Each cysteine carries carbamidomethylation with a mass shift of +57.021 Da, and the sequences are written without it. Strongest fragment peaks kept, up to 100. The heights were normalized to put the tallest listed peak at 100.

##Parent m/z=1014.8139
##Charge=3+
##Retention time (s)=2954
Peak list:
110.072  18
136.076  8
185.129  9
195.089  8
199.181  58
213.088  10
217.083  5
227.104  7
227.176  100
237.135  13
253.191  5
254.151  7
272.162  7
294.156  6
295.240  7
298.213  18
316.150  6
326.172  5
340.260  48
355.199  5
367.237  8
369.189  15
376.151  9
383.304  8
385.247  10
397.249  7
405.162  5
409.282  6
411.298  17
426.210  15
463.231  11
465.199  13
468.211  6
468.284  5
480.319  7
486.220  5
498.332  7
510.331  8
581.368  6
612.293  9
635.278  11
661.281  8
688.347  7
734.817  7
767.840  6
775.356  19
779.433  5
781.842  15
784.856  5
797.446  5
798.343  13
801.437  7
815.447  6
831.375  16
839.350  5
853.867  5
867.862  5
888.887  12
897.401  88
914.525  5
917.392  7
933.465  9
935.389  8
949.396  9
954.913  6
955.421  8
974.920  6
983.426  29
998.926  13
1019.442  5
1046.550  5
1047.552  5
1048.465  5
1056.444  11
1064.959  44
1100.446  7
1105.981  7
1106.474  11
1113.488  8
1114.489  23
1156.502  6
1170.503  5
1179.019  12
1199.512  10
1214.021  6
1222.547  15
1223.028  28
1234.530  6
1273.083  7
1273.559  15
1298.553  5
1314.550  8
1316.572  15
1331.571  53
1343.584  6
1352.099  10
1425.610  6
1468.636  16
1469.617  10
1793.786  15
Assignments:
110.07 imm H
136.08 imm Y
185.13 int. LA
195.09 int. GH
199.18 a2
213.09 int. DP
217.08 int. SE
227.10 int. PE
227.18 b2
237.14 int. VH
254.15 int. LAS-H2O
272.16 int. LAS
294.16 int. GHV
298.21 int. LLA
316.15 int. SEV
326.17 int. PEV
340.26 b3
369.19 y3
383.30 a4
385.25 int. LLAS
405.16 int. STSE
411.30 b4
426.21 y4
463.23 int. PEVH
480.32 b5-H2O
498.33 b5
581.37 b6-H2O
612.29 y5
688.35 int. PEVHPQ
734.82 y12++
775.36 y6
797.45 b8-H2O
815.45 b8
888.89 y15-NH3++
897.40 y15++
914.53 b9
954.91 y16++
955.42 y16++ iso1
974.92 y17-NH3++
983.43 y17++
1056.44 y18-NH3++
1064.96 y18++
1105.98 y19-NH3++
1106.47 y9
1114.49 y19++
1170.50 y20-NH3++
1179.02 y20++
1214.02 y21-NH3++
1222.55 y21++
1234.53 y10
1314.55 y11-NH3
1316.57 y23++
1331.57 y11
1343.58 y24-NH3++
1352.10 y24++
1468.64 y12
1793.79 y15
Best candidate: LLLASTSEVYGDPEVHPQSEDYWGHVN - high, 99%
Mods: none | Elemental formula: C136H196N34O46 | Mass error: +5.1 ppm | Intensity explained: 72% | Protein: UDP-glucuronic acid decarboxylase 1 (UXS1, Q8NBZ7) | Residues: 197-223 | Order not shown by the fragments: P13-V15, S19-D21, H25-N27

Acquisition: Species: Homo sapiens. Frag. method: HCD.